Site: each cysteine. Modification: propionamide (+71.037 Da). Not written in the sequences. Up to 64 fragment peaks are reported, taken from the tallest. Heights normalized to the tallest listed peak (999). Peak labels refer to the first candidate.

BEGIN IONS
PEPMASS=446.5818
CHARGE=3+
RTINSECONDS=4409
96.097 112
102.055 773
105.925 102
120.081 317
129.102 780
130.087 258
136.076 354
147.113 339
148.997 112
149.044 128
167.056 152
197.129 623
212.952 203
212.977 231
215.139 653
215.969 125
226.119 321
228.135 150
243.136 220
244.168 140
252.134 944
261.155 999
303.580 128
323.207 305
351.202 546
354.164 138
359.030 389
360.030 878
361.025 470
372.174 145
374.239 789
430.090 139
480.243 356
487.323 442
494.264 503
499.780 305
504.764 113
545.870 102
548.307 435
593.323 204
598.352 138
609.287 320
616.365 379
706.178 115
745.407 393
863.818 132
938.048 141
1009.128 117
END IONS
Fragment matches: [(102.055, "a1"), (129.102, "y1-18"), (130.087, "y1-17"), (147.113, "y1"), (215.139, "a2"), (228.135, "LN internal"), (243.136, "b2"), (244.168, "y4^2+"), (252.134, "PPG internal"), (261.155, "y2"), (351.202, "PPGV internal"), (354.164, "EEL-18 internal"), (372.174, "EEL internal"), (374.239, "y3"), (480.243, "PPGVE internal"), (487.323, "y4"), (494.264, "b5"), (499.780, "y9^2+"), (548.307, "y10^2+"), (593.323, "b6"), (598.352, "y5-18"), (609.287, "PPGVEE internal"), (616.365, "y5"), (745.407, "y6")]
First choice: ELPPGVEELLNK
Assignment confidence: 0.99
Modified residues: none; Elemental formula: C60H100N14O20; Calculated monoisotopic mass: 1336.7238 Da; Precursor error: -0.2 ppm; Matched intensity: 64%; Bonds covered: 9 of 11; Protein match: Major vault protein (MVP, Q3SYU9); Residues: 418-429; Observed mass: 1336.724 Da; Order not fixed by the main ion series: E1-L2, P4-G5

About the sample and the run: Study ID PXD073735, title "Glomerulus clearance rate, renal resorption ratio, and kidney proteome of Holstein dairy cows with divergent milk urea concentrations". The sample under study is from Bos taurus. Sample conditions: strain: German Holstein; material: kidney cortex and medulla; medium: total mixed ration, 15% crude protein. The sample was digested using trypsin. Spectrometer: Q Exactive HF.